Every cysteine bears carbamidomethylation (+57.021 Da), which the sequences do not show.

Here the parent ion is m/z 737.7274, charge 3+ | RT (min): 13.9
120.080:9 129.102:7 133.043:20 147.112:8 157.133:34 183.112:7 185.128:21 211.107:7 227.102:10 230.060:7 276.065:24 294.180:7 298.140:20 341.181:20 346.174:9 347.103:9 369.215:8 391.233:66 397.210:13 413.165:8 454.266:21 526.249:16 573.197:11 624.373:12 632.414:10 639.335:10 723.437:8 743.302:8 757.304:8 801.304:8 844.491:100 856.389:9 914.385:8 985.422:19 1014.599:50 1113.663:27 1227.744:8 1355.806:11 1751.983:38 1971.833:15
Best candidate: IACDPEAVEIVGIPDKIPFK (99%)
Modified residues: only the fixed ones | Molecular formula: C101H163N23O30S | Precursor error: -2.4 ppm | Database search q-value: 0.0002
Matched peaks: immonium F at 120.080, y1-18 at 129.102, immonium C(cam) at 133.043, y1 at 147.112, a2 at 157.133, b2 at 185.128, int. PE at 227.102, int. CD at 276.065, y2 at 294.180, int. PEA at 298.140, int. PDK at 341.181, int. ACD at 347.103, y3 at 391.233, int. PEAV at 397.210, int. DPEA at 413.165, int. IPDK at 454.266, int. PEAVE at 526.249, y5 at 632.414, int. PEAVEI at 639.335, b7 at 757.304, y7 at 844.491, b8 at 856.389, b9 at 985.422, y9 at 1014.599, y10 at 1113.663, y12 at 1355.806, y16 at 1751.983

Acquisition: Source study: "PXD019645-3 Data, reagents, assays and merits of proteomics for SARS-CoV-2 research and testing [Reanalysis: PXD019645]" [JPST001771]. Sample details: material: cells. The proteins were cleaved with trypsin. Instrument for these spectra: Orbitrap Fusion Lumos.